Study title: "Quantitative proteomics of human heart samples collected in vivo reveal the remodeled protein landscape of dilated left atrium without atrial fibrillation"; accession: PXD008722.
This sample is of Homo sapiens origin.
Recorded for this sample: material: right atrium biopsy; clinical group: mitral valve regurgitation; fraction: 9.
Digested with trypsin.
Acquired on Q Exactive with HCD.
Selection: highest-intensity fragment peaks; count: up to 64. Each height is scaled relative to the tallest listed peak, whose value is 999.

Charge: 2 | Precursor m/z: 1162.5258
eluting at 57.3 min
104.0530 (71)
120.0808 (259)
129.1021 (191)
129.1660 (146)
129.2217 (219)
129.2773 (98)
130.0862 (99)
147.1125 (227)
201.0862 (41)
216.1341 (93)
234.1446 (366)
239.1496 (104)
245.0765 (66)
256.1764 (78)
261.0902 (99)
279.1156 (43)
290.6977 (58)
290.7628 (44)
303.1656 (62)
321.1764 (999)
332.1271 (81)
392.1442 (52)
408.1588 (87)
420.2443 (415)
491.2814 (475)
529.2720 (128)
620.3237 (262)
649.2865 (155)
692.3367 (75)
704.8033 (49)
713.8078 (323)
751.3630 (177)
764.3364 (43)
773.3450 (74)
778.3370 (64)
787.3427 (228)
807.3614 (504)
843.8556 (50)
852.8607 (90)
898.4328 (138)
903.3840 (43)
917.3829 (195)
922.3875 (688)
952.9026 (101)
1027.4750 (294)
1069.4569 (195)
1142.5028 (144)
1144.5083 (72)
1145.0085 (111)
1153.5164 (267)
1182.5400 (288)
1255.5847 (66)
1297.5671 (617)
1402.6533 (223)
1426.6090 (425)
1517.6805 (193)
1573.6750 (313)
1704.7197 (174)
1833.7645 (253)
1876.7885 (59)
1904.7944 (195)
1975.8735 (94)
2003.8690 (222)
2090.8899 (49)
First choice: VRGSEYDDFLDEFMEAVSSK
Confidence in the match: 99%
Alternatives: none found
Modifications: none
Theoretical neutral mass: 2323.0314 Da
Cleavages seen: 16 of 19
Species: Homo sapiens
Measured neutral mass: 2323.037 Da
Fragment assignments: 104.0530 (imm M) | 120.0808 (imm F) | 129.1021 (y1-H2O) | 130.0862 (y1-NH3) | 147.1125 (y1) | 201.0862 (internal EA) | 216.1341 (y2-H2O) | 234.1446 (y2) | 239.1496 (b2-NH3) | 245.0765 (internal DE) | 256.1764 (b2) | 261.0902 (internal ME) | 279.1156 (internal FM) | 303.1656 (y3-H2O) | 321.1764 (y3) | 332.1271 (internal MEA) | 392.1442 (internal DEF) | 408.1588 (internal EFM) | 420.2443 (y4) | 491.2814 (y5) | 529.2720 (b5) | 620.3237 (y6) | 649.2865 (b11^2+) | 692.3367 (b6) | 704.8033 (b12-H2O^2+) | 713.8078 (b12^2+) | 751.3630 (y7) | 778.3370 (b13-H2O^2+) | 787.3427 (b13^2+) | 807.3614 (b7) | 843.8556 (b14-H2O^2+) | 852.8607 (b14^2+) | 898.4328 (y8) | 917.3829 (b15^2+) | 922.3875 (b8) | 952.9026 (b16^2+) | 1027.4750 (y9) | 1069.4569 (b9) | 1142.5028 (y10) | 1153.5164 (prec-H2O^2+) | 1182.5400 (b10) | 1255.5847 (y11) | 1297.5671 (b11) | 1402.6533 (y12) | 1426.6090 (b12) | 1517.6805 (y13) | 1573.6750 (b13) | 1704.7197 (b14) | 1833.7645 (b15) | 1904.7944 (b16) | 1975.8735 (a17) | 2003.8690 (b17) | 2090.8899 (b18)